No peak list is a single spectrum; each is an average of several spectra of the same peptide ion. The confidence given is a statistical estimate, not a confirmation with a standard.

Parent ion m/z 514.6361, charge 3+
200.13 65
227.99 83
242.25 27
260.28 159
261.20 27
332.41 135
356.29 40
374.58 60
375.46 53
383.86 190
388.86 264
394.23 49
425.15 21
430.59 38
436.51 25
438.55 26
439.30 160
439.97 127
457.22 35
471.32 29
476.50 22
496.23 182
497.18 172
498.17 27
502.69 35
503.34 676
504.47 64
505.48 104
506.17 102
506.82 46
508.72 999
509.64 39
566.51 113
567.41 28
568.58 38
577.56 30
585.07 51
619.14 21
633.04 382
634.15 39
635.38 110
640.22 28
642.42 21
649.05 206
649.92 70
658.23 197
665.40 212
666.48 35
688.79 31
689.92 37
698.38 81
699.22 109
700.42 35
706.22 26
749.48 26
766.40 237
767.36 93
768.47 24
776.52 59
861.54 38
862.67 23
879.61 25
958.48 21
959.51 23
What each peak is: 508.72 (prec-H2O+++), 633.04 (b11-H2O++), 388.86 (b7++), 766.40 (y6), 665.40 (y5), 649.05 (y11-H2O++), 658.23 (y11++), 383.86 (y6++), 439.30 (b8++ or y11+++), 260.28 (y2), 332.41 (b6++), 566.51 (b5), 767.36 (y6 isotope), 227.99 (b2), 698.38 (b12++), 200.13 (a2), 776.52 (b7), 356.29 (b3), 666.48 (y5 isotope), 577.56 (b10++), 567.41 (b5 isotope), 242.25 (y2-H2O), 879.61 (y7)
Top hit: NIKPLPLTFEEIK
Conf.: firm
Modifications: none
Chemical formula: C73H120N16O20
Intensity explained: 58%
Bond coverage: 9 of 12
Order not shown by the fragments: N1-I2, P4-L5, F9-E10

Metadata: The sample analysed here came from Plasmodium falciparum. The fragments were produced by CID. Fragment m/z values are accurate only to about 0.5.